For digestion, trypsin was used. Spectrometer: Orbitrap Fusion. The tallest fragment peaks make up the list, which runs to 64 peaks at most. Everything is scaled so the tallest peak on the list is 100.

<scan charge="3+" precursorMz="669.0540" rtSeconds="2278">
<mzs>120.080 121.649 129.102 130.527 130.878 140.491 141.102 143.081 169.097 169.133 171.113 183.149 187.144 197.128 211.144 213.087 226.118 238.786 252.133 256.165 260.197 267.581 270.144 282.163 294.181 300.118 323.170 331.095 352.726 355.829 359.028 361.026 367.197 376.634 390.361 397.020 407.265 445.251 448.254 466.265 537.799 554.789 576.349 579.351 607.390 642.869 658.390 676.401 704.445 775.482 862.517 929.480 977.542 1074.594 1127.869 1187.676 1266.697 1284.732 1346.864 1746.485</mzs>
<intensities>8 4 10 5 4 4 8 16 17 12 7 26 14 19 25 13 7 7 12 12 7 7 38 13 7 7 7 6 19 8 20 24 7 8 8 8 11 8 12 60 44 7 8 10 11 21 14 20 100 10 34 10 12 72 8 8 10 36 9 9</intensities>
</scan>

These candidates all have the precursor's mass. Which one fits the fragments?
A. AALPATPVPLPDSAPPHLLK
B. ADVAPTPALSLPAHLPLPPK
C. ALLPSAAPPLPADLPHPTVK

The answer is A. Number of matched b and y ions: 15 for A, 1 for B and 6 for C.

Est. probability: 0.99
Fragment annotation: {"260.197": "y2+", "187.144": "y3++", "607.390": "y5+", "704.445": "y6+", "352.726": "y6++", "775.482": "y7+", "862.517": "y8+", "977.542": "y9+", "1074.594": "y10+", "537.799": "y10++", "1187.676": "y11+", "1284.732": "y12+", "642.869": "y12++", "143.081": "b2+", "256.165": "b3+", "129.102": "y1-H2O+", "141.102": "internal-PA-CO", "169.097": "internal-PA", "169.133": "internal-PV-CO", "183.149": "internal-LP-CO", "197.128": "internal-PV", "211.144": "internal-LP", "213.087": "internal-PD", "252.133": "internal-PAT-H2O", "270.144": "internal-PAT", "294.181": "internal-PVP", "300.118": "internal-PDS", "367.197": "internal-PATP", "407.265": "internal-PVPL", "466.265": "internal-PATPV"}